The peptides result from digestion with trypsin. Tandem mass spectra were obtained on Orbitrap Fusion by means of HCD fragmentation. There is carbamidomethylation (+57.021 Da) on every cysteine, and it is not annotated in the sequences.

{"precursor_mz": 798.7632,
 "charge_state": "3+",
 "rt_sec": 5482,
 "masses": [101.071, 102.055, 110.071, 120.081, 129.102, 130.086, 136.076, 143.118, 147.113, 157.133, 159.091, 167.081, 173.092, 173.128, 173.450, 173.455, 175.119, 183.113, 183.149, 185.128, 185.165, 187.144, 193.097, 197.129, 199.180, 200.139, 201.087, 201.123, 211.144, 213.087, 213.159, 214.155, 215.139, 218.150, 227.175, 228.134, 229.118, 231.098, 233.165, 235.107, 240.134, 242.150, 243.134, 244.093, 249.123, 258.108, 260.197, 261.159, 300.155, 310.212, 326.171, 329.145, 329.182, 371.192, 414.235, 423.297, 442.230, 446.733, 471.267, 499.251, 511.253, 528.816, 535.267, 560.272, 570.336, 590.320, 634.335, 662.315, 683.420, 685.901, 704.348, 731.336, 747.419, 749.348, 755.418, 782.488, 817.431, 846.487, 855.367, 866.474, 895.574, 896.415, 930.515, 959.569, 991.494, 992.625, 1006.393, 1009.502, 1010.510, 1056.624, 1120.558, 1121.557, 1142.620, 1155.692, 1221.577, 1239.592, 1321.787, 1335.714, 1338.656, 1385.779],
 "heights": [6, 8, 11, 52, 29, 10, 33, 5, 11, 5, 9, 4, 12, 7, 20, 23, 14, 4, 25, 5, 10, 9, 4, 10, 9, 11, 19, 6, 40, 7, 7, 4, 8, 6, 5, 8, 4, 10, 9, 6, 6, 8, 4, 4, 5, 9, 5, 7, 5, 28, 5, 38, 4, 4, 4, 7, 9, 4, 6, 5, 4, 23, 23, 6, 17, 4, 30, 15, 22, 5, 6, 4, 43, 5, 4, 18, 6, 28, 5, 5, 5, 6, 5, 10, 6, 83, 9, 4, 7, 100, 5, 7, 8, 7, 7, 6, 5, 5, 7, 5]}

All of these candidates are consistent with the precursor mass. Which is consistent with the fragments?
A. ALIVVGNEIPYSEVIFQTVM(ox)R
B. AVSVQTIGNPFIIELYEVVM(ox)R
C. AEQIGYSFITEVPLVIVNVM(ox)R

AEQIGYSFITEVPLVIVNVM(ox)R, choice C. b and y ions matched to peaks: 2 for A, 1 for B and 20 for C.

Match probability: 0.99
Fragment ions: {"Imm-Q": 101.071, "Imm-E": 102.055, "Imm-F": 120.081, "Imm-Y": 136.076, "a2": 173.092, "y1": 175.119, "PL-CO internal": 183.149, "LV-CO internal": 185.165, "IT-CO internal": 187.144, "VP internal": 197.129, "b2": 201.087, "EV-CO internal": 201.123, "PL internal": 211.144, "TE-H2O internal": 213.087, "LV internal": 213.159, "QI-CO internal": 214.155, "IT internal": 215.139, "EV internal": 229.118, "TE internal": 231.098, "FI-CO internal": 233.165, "SF internal": 235.107, "QI internal": 242.150, "EQ internal": 258.108, "FI internal": 261.159, "VPL internal": 310.212, "EVP internal": 326.171, "b3": 329.145, "EQI internal": 371.192, "a4": 414.235, "PLVI internal": 423.297, "b4": 442.230, "y4-CH4SO": 471.267, "b5": 499.251, "YSFI internal": 511.253, "y9 2+": 528.816, "y4": 535.267, "y5-CH4SO": 570.336, "y5": 634.335, "b6": 662.315, "y6-CH4SO": 683.420, "b7-H2O": 731.336, "y6": 747.419, "b7": 749.348, "y7-CH4SO": 782.488, "y7": 846.487, "y8-CH4SO": 895.574, "b8": 896.415, "y8": 959.569, "b9-H2O": 991.494, "y9-CH4SO": 992.625, "b9": 1009.502, "y9": 1056.624, "y10": 1155.692, "b11-H2O": 1221.577, "b11": 1239.592, "y12-CH4SO": 1321.787, "b12": 1338.656, "y12": 1385.779}